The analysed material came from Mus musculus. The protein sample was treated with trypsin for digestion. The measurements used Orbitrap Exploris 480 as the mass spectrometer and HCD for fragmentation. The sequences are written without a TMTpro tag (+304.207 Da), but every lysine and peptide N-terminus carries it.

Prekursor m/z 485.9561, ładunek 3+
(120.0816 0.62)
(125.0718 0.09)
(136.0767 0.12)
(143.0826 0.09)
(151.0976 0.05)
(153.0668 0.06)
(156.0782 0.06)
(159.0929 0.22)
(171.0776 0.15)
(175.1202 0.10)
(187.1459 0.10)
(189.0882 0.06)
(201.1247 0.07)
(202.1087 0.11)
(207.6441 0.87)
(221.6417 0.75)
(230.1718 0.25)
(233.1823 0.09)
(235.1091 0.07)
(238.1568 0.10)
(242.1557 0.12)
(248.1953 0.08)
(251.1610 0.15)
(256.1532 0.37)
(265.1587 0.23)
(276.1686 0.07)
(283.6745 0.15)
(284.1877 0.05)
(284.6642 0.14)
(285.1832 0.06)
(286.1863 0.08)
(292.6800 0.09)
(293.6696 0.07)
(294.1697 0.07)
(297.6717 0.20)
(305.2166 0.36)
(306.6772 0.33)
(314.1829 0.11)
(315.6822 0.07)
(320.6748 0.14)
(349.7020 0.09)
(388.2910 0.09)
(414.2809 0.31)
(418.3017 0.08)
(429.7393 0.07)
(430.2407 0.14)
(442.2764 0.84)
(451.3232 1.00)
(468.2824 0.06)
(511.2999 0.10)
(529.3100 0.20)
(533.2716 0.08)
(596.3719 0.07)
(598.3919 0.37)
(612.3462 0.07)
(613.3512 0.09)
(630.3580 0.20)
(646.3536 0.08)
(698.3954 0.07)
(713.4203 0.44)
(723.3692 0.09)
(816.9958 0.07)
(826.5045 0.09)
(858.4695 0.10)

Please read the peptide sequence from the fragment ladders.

Precursor: m/z 485.9561; charge: 3+; neutral mass: 1454.846 Da.

Start at 19.018 (water plus a proton) and follow the y series from the C-terminus:
y1 451.3232: +432.3054 = K(+304.21)
y2 598.3919: +147.0687 = F
y3 713.4203: +115.0284 = D
y4 826.5045: +113.0842 = L/I
Taking the last y ion from MH+ leaves 629.35 = a gap, not read here

b series, N-terminal residue first, counted from a proton (1.007):
b1 442.2764: +441.2691 = H with the terminal +304.21
b2 529.3100: +87.0336 = S
b3 630.3580: +101.0480 = T
b5 858.4695: +228.1115 = a gap that could be D + L/I, or E + V, or M + P
From the final b ion to the whole peptide (MH+ minus water): 579.37 = a gap that could be F + K(+304.21)

Sequence matched: HSTLDFK (theoretical mass 1454.838 Da). The masses do not tell L from I, so that choice is not read from the ladders.

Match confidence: almost certain
Identified fragments:
m/z 451.3232: y1
m/z 598.3919: y2
m/z 713.4203: y3
m/z 826.5045: y4
m/z 442.2764: b1
m/z 221.6417: b1^2+
m/z 529.3100: b2
m/z 265.1587: b2^2+
m/z 630.3580: b3
m/z 315.6822: b3^2+
m/z 858.4695: b5
m/z 429.7393: b5^2+
m/z 511.2999: b2-18
m/z 256.1532: b2-18^2+
m/z 612.3462: b3-18
m/z 306.6772: b3-18^2+
m/z 414.2809: a1
m/z 171.0776: int ST-18
m/z 189.0882: int ST
m/z 120.0816: imm(F)
m/z 305.2166: intact tag